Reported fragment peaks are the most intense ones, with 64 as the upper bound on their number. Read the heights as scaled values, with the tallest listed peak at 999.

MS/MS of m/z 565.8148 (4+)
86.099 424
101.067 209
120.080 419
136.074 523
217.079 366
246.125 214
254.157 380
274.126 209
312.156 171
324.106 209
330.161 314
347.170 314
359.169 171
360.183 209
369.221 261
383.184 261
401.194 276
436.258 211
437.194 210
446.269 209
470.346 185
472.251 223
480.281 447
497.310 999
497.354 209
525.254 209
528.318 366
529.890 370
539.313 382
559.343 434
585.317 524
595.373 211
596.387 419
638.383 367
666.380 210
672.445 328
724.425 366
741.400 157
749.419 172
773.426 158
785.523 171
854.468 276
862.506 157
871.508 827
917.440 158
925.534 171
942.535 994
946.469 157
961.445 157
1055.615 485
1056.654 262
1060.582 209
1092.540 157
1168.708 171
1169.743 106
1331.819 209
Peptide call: ALSELAALC(cam)YLIAFQVPRPK
Probability: 90%
Close rivals: nothing close
Modifications: carbamidomethylation on C9
Elemental formula: C105H170N26O27S
Monoisotopic mass: 2259.2449 Da
Precursor mass error: -6.6 ppm
Intensity explained: 53%
Precursor neutral mass: 2259.230 Da
Peak labels: 497.31 y4; 596.39 y5; 871.51 y7; 436.26 y7(2+); 942.54 y8; 1055.62 y9; 528.32 y9(2+); 1168.71 y10; 666.38 y11(2+); 401.19 b4; 585.32 b6; 1092.54 b10; 480.28 y4-NH3; 854.47 y7-NH3; 925.53 y8-NH3; 383.18 b4-H2O; 330.16 internal-LSE; 347.17 internal-AFQ; 472.25 internal-FQVP; 86.10 imm. L/I; 120.08 imm. F; 136.07 imm. Y

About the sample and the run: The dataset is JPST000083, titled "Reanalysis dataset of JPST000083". The material is from Homo sapiens. Recorded for this sample: strain: 414C2 induced pluripotent stem cell line; material: cells. Proteins were cut into peptides with trypsin. Instrument: TripleTOF 5600.